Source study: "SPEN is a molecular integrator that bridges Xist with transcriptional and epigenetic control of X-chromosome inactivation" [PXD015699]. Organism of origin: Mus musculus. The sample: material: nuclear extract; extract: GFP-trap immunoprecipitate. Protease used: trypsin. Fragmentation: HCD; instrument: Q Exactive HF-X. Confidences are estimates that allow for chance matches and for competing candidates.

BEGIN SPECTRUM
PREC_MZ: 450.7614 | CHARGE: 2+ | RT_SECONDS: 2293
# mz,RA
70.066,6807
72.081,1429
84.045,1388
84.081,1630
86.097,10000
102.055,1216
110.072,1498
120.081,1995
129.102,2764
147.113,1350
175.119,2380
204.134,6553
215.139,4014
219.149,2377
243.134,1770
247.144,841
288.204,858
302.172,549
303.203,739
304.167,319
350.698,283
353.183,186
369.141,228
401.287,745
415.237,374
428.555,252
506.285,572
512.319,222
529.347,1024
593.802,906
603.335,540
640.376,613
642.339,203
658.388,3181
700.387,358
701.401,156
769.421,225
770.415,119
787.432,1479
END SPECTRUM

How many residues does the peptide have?
The peptide is 7 residues long.

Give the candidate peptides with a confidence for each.
LEEQILR (prob. 99%)

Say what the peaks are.
84.045 -> imm(E-H2O), 86.097 -> imm(L/I), 102.055 -> imm(E), 175.119 -> y(1), 215.139 -> a(2), 243.134 -> b(2), 288.204 -> y(2), 401.287 -> y(3), 512.319 -> y(4)-NH3, 529.347 -> y(4), 640.376 -> y(5)-H2O, 658.388 -> y(5), 769.421 -> y(6)-H2O, 787.432 -> y(6)